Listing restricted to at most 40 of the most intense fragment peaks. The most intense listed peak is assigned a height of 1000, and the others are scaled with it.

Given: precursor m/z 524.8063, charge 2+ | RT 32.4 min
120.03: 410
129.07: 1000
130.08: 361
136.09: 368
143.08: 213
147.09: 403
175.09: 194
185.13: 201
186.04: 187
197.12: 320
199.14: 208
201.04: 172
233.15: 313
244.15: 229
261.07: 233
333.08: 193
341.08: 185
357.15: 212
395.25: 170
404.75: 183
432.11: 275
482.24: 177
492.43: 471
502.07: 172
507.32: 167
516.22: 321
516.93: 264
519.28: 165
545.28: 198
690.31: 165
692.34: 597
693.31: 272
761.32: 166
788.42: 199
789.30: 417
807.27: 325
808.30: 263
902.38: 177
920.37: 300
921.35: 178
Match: KLDPITYAK
Reliability: 99%
Modified residues: none | Share of listed intensity explained: 41% | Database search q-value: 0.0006 | From protein: Ras-related C3 botulinum toxin substrate 1 (A0A913XYU6) | Organism: Exaiptasia diaphana | Order not fixed by the main ion series: P4-I5, T6-A8
Ion assignments:
120.03: 410 unassigned
129.07: 1000 y1-H2O
130.08: 361 unassigned
136.09: 368 immonium Y
143.08: 213 unassigned
147.09: 403 y1
175.09: 194 unassigned
185.13: 201 unassigned
186.04: 187 unassigned
197.12: 320 unassigned
199.14: 208 unassigned
201.04: 172 y2-NH3
233.15: 313 unassigned
244.15: 229 unassigned
261.07: 233 unassigned
333.08: 193 unassigned
341.08: 185 unassigned
357.15: 212 b3
395.25: 170 unassigned
404.75: 183 unassigned
432.11: 275 unassigned
482.24: 177 y4
492.43: 471 unassigned
502.07: 172 unassigned
507.32: 167 unassigned
516.22: 321 prec-H2O++
516.93: 264 unassigned
519.28: 165 unassigned
545.28: 198 unassigned
690.31: 165 unassigned
692.34: 597 y6
693.31: 272 y6 isotope
761.32: 166 unassigned
788.42: 199 unassigned
789.30: 417 unassigned
807.27: 325 y7
808.30: 263 unassigned
902.38: 177 b8
920.37: 300 y8
921.35: 178 y8 isotope

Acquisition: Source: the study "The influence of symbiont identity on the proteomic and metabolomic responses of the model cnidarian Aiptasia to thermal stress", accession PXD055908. The sample was prepared from Exaiptasia diaphana. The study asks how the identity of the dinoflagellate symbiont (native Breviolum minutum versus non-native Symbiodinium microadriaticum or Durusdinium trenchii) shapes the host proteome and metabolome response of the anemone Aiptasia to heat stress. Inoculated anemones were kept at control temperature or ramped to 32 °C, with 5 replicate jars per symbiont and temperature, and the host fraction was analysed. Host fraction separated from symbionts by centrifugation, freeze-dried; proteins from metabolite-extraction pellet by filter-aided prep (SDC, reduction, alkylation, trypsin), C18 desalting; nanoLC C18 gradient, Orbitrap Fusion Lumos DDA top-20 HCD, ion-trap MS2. Conditions of this sample: material: host tissue fraction (symbionts removed). Digested with trypsin. Note that the data were acquired on Orbitrap Fusion Lumos with HCD fragmentation. Fragments were measured at unit resolution, so match them within 0.5 m/z.